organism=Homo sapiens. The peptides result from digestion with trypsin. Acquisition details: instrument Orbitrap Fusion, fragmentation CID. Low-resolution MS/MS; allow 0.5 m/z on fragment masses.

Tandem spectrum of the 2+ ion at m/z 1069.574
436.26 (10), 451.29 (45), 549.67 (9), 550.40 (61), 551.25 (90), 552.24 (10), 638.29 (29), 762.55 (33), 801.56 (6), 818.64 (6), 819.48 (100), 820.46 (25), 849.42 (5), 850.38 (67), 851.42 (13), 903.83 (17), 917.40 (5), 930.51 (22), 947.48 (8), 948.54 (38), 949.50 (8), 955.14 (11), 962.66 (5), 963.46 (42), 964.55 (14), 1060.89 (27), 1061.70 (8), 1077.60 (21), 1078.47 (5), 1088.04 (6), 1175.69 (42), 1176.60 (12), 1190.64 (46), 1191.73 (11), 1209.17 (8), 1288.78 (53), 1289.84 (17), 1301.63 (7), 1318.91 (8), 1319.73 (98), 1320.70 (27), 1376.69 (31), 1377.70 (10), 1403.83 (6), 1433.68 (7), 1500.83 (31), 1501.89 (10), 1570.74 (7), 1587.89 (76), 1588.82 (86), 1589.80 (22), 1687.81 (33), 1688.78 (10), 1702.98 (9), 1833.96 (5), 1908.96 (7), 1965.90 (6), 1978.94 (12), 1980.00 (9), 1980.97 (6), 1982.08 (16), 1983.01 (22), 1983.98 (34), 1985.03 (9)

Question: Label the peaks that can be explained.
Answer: 451.29 = y1; 550.40 = y2; 762.55 = y4; 819.48 = y5; 948.54 = y6; 1175.69 = y8; 1288.78 = y9; 1403.83 = y10; 1500.83 = y11; 1587.89 = y12; 1702.98 = y13; 436.26 = b1; 551.25 = b2; 638.29 = b3; 850.38 = b5; 963.46 = b6; 1077.60 = b7; 1190.64 = b8; 1319.73 = b9; 1376.69 = b10; 1588.82 = b12; 1687.81 = b13; 801.56 = y5-H2O; 930.51 = y6-H2O; 1301.63 = b9-H2O; 1570.74 = b12-H2O; 1060.89 = parent-H2O++; 552.24 = b2 isotope; 820.46 = y5 isotope; 851.42 = b5 isotope; 949.50 = y6 isotope; 964.55 = b6 isotope; 1078.47 = b7 isotope; 1176.60 = y8 isotope; 1191.73 = b8 isotope; 1289.84 = y9 isotope; 1320.70 = b9 isotope; 1377.70 = b10 isotope; 1501.89 = y11 isotope; 1589.80 = b12 isotope; 1688.78 = b13 isotope

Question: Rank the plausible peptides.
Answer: [TMTpro]-MDSPDINIEGPDVK[TMTpro]
Confidence: 0.99

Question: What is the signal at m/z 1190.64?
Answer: mz=1190.64; ion=b8; description=the first 8 residues (MDSPDINI), charge 1+